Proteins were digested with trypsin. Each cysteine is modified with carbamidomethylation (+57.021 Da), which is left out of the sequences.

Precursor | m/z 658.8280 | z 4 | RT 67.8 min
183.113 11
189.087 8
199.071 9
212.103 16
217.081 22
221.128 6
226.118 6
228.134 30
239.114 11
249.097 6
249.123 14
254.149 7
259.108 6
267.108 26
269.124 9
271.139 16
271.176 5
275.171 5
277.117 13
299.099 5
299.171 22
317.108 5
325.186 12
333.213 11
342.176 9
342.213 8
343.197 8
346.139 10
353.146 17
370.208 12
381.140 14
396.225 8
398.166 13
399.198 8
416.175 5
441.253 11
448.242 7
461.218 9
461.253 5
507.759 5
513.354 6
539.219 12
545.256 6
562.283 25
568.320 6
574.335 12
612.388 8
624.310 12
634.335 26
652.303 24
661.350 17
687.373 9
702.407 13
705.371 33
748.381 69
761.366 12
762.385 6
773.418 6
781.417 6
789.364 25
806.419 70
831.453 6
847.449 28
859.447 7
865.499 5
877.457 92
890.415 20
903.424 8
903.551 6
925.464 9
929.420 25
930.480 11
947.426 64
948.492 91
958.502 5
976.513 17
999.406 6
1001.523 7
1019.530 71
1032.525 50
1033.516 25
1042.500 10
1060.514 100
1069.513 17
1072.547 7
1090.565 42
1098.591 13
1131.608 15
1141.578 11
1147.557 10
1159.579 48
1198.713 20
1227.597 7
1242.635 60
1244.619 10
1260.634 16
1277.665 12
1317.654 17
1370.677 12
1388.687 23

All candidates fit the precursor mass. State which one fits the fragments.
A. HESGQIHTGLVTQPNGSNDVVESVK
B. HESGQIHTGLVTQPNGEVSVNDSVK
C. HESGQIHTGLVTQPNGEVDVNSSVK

B, that is, HESGQIHTGLVTQPNGEVSVNDSVK. Matched ions (b and y): 15 for A, 19 for B and 17 for C.

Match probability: 99%
Marked peaks: 239.11 a2 | 249.10 b2-H2O | 267.11 b2 | 269.12 int(PNG) | 299.10 int(NDS-H2O) | 317.11 int(NDS) | 333.21 y3 | 398.17 int(PNGE) | 416.18 int(SVND) | 448.24 y4 | 539.22 b5 | 545.26 y5-NH3 | 562.28 y5 | 624.31 a6 | 652.30 b6 | 661.35 y6 | 748.38 y7 | 761.37 a7 | 789.36 b7 | 847.45 y8 | 890.42 b8 | 929.42 b9-H2O | 947.43 b9 | 1032.53 a10 | 1033.52 y10 | 1042.50 b10-H2O | 1060.51 b10 | 1141.58 b11-H2O | 1147.56 y11 | 1159.58 b11 | 1244.62 y12 | 1260.63 b12 | 1370.68 b13-H2O | 1388.69 b13
Looks chimeric with: GAVAAAATATQMVR [z=2] - 228.13 b3 | 299.17 b4 | 370.21 b5 | 634.34 y5 | 705.37 y6 | 806.42 y7 | 877.46 y8 | 948.49 y9 | 1019.53 y10 | 1090.57 y11